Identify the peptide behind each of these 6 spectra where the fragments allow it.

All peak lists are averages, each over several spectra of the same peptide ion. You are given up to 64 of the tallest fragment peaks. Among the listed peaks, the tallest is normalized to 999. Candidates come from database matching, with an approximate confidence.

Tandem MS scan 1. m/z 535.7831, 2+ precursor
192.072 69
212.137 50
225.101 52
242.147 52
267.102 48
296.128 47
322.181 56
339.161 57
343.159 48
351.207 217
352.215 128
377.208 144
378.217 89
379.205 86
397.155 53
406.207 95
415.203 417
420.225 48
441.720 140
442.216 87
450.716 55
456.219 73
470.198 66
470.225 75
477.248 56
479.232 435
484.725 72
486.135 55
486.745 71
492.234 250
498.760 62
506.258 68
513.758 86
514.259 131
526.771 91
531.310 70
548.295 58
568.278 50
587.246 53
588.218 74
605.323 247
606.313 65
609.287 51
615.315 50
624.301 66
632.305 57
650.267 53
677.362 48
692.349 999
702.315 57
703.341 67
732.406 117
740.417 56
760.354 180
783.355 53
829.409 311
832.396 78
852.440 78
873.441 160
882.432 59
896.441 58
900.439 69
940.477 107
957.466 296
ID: IGAHSIDTTR [confident, 99%]
Intensity explained: 58%
Annotated peaks: 242.147: b3; 296.128: AHS internal; 351.207: a4; 377.208: y3; 379.205: b4; 406.207: y7-H2O++; 415.203: y7++; 441.720: y8-H2O++; 442.216: y8-NH3++; 450.716: y8++; 470.225: y9-H2O++; 479.232: y9++; 492.234: y4; 526.771: precursor-H2O++; 605.323: y5; 692.349: y6; 829.409: y7; 882.432: y8-H2O; 896.441: b9; 900.439: y8; 957.466: y9

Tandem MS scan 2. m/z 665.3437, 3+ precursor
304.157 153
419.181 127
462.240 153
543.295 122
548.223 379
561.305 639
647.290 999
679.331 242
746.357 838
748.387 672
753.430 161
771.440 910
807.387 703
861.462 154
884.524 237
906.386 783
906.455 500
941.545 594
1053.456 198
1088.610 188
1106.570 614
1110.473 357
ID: HPNIVPLLGFC(+57.02)VVEDER [confident, 99%]
Intensity explained: 70%
Annotated peaks: 304.157: y2; 419.181: y3; 462.240: b4; 543.295: b5-H2O; 548.223: y4; 561.305: b5; 647.290: y5; 746.357: y6; 753.430: b7-H2O; 771.440: b7; 884.524: b8; 906.386: y7; 941.545: b9; 1053.456: y8; 1088.610: b10; 1110.473: y9

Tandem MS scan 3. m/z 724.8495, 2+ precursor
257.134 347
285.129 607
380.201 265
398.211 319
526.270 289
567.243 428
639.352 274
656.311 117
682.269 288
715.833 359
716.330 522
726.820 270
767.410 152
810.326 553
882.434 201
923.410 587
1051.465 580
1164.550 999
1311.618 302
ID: HFLQLQDYNDR [confident, 99%]
Intensity explained: 96%
Annotated peaks: 257.134: a2; 285.129: b2; 380.201: b3-H2O; 398.211: b3; 526.270: b4; 567.243: y4; 639.352: b5; 656.311: y10++; 682.269: y5; 715.833: precursor-H2O++; 716.330: precursor-NH3++; 767.410: b6; 810.326: y6; 882.434: b7; 923.410: y7; 1051.465: y8; 1164.550: y9; 1311.618: y10

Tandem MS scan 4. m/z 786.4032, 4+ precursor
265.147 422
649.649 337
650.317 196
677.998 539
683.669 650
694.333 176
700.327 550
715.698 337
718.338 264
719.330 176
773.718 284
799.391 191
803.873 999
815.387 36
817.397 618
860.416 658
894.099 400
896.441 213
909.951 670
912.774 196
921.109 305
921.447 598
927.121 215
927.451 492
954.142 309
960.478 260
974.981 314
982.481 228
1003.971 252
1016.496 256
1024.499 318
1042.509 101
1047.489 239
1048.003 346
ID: KHLEEHVSNLMSSNIVQTLGTMLDTVVF [probable, 90%]
Intensity explained: 47%
Annotated peaks: 265.147: y2; 649.649: b17+++; 694.333: b12-H2O++; 773.718: b21+++; 803.873: b14++; 817.397: b22+++; 860.416: b15++; 909.951: b16++; 927.121: b25+++; 927.451: b25+++ isotope; 960.478: b8; 982.481: y9; 1024.499: b18++

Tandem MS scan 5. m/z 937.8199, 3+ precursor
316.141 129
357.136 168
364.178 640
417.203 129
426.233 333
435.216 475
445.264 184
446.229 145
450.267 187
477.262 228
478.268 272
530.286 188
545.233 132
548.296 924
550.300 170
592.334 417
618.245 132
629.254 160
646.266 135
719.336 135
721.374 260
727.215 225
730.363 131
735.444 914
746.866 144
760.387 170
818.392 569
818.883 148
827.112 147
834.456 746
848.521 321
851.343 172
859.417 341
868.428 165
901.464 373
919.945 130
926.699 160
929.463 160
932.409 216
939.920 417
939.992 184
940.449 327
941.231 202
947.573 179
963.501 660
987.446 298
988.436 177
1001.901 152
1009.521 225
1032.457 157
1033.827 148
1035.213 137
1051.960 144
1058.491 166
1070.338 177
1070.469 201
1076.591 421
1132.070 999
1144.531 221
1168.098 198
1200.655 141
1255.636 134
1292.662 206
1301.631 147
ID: ISYIAPAGQYN(+0.98)LQDTVLELEFQGIK [likely, 80%] / ISYIAPAGQYNLQ(+0.98)DTVLELEFQGIK [unlikely, 10%]
Annotated peaks for the leading candidate: 316.141: DTV internal; 364.178: b3; 435.216: SYIA internal; 445.264: y4; 446.229: FQGI internal; 477.262: b4; 530.286: b5-H2O; 548.296: b5; 592.334: y5; 721.374: y6; 760.387: y13++; 834.456: y7; 901.464: b9; 963.501: y8; 1076.591: y9; 1168.098: y21++

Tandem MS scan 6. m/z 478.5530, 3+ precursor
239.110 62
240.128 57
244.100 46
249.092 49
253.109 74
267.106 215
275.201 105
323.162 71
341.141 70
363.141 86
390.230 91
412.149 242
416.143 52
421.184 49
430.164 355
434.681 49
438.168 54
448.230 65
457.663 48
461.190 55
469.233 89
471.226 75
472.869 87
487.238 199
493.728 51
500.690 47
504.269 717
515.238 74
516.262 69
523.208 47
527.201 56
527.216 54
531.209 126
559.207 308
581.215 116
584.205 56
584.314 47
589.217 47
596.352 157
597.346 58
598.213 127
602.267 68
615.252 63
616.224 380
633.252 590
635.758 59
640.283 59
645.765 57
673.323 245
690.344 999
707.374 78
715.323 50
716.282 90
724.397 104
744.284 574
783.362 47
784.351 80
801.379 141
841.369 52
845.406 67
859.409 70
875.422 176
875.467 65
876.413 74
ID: HEYEGQWNDKK [confident, 99%]
Intensity explained: 64%
Annotated peaks: 239.110: a2; 249.092: b2-H2O; 267.106: b2; 275.201: y2; 390.230: y3; 412.149: b3-H2O; 416.143: WND internal; 430.164: b3; 472.869: precursor-NH3+++; 487.238: y4-NH3; 493.728: y8-H2O++; 504.269: y4; 531.209: a4; 559.207: b4; 598.213: b5-H2O; 616.224: b5; 635.758: b10-NH3++; 640.283: y10-NH3++; 673.323: y5-NH3; 690.344: y5; 716.282: a6; 744.284: b6; 801.379: y6-NH3; 875.422: y7; 876.413: y7 isotope

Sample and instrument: This one is from Zea mays. Fragmentation type: CID.